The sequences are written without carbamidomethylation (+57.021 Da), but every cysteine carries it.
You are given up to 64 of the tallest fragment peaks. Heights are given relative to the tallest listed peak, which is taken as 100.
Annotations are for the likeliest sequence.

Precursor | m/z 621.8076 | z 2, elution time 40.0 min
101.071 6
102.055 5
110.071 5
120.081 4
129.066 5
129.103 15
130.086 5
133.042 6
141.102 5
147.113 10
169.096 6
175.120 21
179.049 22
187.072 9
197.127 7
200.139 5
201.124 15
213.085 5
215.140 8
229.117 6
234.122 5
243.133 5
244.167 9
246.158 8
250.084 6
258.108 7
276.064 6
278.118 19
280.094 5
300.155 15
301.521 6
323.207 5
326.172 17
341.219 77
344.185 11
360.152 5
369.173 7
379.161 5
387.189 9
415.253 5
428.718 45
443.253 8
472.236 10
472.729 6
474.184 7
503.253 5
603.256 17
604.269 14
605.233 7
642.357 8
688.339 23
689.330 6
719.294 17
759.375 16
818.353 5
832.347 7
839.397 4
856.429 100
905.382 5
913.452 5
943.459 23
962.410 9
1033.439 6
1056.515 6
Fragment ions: 101.071 -> Q immonium; 102.055 -> E immonium; 175.120 -> y1; 187.072 -> b2; 246.158 -> y2; 300.155 -> b3; 369.173 -> b4-H2O; 387.189 -> b4; 428.718 -> y8^2; 472.236 -> y9^2; 503.253 -> y4; 688.339 -> y6; 759.375 -> y7; 839.397 -> y8-NH3; 856.429 -> y8; 943.459 -> y9
Top hit: ADLSPAGQQEAR, probability 0.99
Elemental formula: C50H83N17O20
Mass error: +0.5 ppm
Intensity explained: 40%
Bonds covered: 8 of 11
Protein: Phosphoglycerate mutase 1 (PGAM1, Q5ZLN1)
Location: 28-39
Organism: Gallus gallus
Precursor neutral mass: 1241.601 Da

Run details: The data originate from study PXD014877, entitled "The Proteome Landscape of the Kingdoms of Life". Recorded for this sample: organism: Gallus gallus; fraction: high-pH fraction 7. Proteins were subjected to digestion with trypsin. Instrument: Q Exactive (fragmentation by HCD).